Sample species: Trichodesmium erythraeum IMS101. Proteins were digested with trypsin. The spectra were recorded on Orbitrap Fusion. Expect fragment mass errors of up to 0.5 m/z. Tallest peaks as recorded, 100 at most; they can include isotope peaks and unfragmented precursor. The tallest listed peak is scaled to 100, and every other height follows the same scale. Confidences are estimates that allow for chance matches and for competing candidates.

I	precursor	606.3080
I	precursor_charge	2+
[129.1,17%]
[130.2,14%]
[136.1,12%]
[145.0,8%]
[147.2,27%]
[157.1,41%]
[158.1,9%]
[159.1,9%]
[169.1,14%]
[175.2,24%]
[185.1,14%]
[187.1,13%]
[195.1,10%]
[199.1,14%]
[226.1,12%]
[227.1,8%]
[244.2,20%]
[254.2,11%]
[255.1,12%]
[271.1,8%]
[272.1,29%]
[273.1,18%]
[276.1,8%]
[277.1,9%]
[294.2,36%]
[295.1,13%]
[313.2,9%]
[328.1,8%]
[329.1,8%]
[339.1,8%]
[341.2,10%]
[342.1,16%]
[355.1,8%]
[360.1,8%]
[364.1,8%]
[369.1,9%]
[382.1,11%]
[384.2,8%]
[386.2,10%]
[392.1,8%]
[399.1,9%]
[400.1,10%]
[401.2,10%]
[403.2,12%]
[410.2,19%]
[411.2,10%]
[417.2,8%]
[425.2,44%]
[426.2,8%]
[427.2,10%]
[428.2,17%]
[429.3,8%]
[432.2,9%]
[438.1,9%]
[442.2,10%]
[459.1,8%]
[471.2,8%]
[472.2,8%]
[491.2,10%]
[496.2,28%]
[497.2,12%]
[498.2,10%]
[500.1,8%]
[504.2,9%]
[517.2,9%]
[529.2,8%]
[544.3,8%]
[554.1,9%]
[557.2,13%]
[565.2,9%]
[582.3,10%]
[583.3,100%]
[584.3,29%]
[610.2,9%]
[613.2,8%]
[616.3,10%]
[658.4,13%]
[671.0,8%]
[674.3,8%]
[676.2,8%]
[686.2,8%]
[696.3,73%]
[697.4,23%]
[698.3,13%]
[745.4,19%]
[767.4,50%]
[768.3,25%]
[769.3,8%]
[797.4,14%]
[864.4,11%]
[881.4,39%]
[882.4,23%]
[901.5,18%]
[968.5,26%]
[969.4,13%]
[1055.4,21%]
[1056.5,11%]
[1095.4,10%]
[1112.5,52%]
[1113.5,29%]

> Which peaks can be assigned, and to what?
147.2 = y1 +K, 294.2 = y2 +F, 425.2 = y3 +M, 496.2 = y4 +A, 583.3 = y5 +S, 696.3 = y6 +L, 767.4 = y7 +A, 384.2 = y7(2+), 881.4 = y8 +N, 968.5 = y9 +S, 1055.4 = y10 +S, 1112.5 = y11 +G, 157.1 = b2 +VG, 244.2 = b3 +S, 276.1 = y2-H2O, 277.1 = y2-NH3, 565.2 = y5-H2O, 864.4 = y8-NH3, 1095.4 = y11-NH3, 226.1 = b3-H2O, 313.2 = b4-H2O, 427.2 = b5-H2O, 428.2 = b5-NH3, 417.2 = a5, 129.1 = a2 or y1-H2O, 426.2 = y3 M+1, 497.2 = y4 M+1, 584.3 = y5 M+1, 697.4 = y6 M+1, 768.3 = y7 M+1, 882.4 = y8 M+1, 969.4 = y9 M+1, 1056.5 = y10 M+1, 1113.5 = y11 M+1

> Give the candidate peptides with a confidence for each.
VGSSNALSAMFK
Confidence in the match: secure, 99%

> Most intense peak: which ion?
m/z 583.3 = y5; the last 5 residues (SAMFK), charge 1+.

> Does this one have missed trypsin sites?
No missed cleavages.

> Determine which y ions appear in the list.
y1, y2, y3, y4, y5, y6, y7, y8, y9, y10 and y11.

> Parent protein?
Uncharacterized protein (Tery_0837, Q117S4), residues 191 to 202.